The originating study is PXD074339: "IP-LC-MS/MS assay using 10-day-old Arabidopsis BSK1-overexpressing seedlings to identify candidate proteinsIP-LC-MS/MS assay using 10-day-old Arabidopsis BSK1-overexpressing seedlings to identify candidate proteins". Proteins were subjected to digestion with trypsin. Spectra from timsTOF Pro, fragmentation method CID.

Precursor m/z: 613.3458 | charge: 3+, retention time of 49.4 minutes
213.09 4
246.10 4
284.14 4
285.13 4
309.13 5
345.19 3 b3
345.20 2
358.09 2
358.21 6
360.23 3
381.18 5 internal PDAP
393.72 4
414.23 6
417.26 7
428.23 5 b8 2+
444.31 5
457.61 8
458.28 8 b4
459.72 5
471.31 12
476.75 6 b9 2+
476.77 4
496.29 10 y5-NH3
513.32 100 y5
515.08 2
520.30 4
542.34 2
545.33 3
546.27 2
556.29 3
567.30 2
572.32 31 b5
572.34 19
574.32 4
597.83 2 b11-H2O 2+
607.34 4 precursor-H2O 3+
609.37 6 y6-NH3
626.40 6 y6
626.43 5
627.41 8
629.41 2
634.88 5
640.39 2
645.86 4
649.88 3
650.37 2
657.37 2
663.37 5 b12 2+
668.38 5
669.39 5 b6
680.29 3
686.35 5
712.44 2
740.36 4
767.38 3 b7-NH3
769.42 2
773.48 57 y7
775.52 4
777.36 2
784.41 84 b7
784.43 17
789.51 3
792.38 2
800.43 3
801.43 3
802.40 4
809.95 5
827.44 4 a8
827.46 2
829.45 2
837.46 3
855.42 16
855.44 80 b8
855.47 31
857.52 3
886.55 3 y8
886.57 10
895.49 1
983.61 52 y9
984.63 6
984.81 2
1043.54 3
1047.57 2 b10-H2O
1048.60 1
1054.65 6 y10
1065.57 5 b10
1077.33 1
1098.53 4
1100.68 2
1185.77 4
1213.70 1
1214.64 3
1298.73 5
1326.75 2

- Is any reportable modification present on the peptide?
  No, nothing to report.

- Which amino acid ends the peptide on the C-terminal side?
  Arginine, R.

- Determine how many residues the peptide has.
  It has 17 residues.

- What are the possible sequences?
  RSTLNPDAPLFIPAAVR 99%

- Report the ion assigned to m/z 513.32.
  The ion observed at m/z 513.32 is y5. It represents the last 5 residues (PAAVR), charge 1+.

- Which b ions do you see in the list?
  b3, b4, b5, b6, b7, b8, b9, b10 and b12.